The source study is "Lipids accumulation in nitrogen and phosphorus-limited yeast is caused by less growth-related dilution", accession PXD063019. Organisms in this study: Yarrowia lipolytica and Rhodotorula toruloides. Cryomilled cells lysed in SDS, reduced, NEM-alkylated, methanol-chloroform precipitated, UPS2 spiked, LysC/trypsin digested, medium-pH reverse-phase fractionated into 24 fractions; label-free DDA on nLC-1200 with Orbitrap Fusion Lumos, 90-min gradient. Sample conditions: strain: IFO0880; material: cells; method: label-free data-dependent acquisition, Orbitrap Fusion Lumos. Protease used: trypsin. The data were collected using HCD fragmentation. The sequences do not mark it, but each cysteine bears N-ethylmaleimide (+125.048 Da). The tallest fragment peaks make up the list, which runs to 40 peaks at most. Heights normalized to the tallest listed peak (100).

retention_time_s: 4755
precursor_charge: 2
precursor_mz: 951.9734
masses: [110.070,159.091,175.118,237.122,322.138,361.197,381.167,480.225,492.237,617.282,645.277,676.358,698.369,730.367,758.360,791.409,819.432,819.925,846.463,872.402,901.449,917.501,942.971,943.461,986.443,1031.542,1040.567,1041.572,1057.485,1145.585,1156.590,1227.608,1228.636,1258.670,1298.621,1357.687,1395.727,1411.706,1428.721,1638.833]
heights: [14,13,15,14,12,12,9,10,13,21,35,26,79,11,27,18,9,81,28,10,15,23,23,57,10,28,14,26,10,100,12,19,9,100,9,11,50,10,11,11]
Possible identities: {"TYGWHLNNAGIALMWR": "99%"}
PTMs: none; Intensity explained: 88%; Bond coverage: 14 of 15; Measured neutral mass: 1901.932 Da; Order not shown by the fragments: G10-I11
Ions assigned: 175.118: y1; 361.197: y2; 492.237: y3; 676.358: y5; 846.463: y7; 917.501: y8; 1031.542: y9; 1145.585: y10; 1258.670: y11; 1395.727: y12; 698.369: y12++; 791.409: y13++; 1638.833: y14; 819.925: y14++; 901.449: y15++; 322.138: b3; 645.277: b5; 758.360: b6; 872.402: b7; 986.443: b8; 1057.485: b9; 1298.621: b12; 1411.706: b13; 237.122: a2; 617.282: a5; 730.367: a6; 942.971: precursor-H2O++; 943.461: precursor-NH3++; 381.167: internal GWH; 110.070: imm(H); 159.091: imm(W)